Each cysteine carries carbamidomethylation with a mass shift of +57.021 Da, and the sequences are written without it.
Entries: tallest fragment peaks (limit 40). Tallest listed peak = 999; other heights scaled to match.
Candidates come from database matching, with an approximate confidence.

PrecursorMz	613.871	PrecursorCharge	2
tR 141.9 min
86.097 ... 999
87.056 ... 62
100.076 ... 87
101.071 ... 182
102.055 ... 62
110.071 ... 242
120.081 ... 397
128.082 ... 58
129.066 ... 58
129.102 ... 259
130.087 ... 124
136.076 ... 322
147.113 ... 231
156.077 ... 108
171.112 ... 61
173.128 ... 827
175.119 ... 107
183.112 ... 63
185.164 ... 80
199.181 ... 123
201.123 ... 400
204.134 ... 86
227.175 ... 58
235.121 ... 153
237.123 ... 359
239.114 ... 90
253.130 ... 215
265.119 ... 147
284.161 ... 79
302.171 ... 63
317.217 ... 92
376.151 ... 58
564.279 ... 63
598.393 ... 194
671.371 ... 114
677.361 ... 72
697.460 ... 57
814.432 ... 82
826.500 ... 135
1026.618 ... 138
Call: TVTVEVPALGLK (99%)
PTMs: none; Chemical formula: C56H99N13O17; Theoretical neutral mass: 1225.7282 Da; Bonds covered: 7 of 11; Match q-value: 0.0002; Observed mass: 1225.727 Da
Peak annotations:
86.097 ... 999 (immonium L/I)
87.056 ... 62 (none)
100.076 ... 87 (none)
101.071 ... 182 (none)
102.055 ... 62 (immonium E)
110.071 ... 242 (none)
120.081 ... 397 (none)
128.082 ... 58 (none)
129.066 ... 58 (none)
129.102 ... 259 (y1-H2O)
130.087 ... 124 (y1-NH3)
136.076 ... 322 (none)
147.113 ... 231 (y1)
156.077 ... 108 (none)
171.112 ... 61 (int. LG)
173.128 ... 827 (a2)
175.119 ... 107 (none)
183.112 ... 63 (b2-H2O)
185.164 ... 80 (none)
199.181 ... 123 (none)
201.123 ... 400 (b2)
204.134 ... 86 (none)
227.175 ... 58 (none)
235.121 ... 153 (none)
237.123 ... 359 (none)
239.114 ... 90 (none)
253.130 ... 215 (none)
265.119 ... 147 (none)
284.161 ... 79 (b3-H2O)
302.171 ... 63 (b3)
317.217 ... 92 (y3)
376.151 ... 58 (none)
564.279 ... 63 (none)
598.393 ... 194 (y6)
671.371 ... 114 (none)
677.361 ... 72 (none)
697.460 ... 57 (y7)
814.432 ... 82 (none)
826.500 ... 135 (y8)
1026.618 ... 138 (y10)

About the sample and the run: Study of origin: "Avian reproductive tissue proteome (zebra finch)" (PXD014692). Organism(s): Taeniopygia guttata. Sample conditions: run type: fraction series; extract: RIPA buffer protein extract, SDS-PAGE in-gel tryptic digest. The enzyme used for digestion was trypsin. Spectra were recorded on Q Exactive using HCD fragmentation.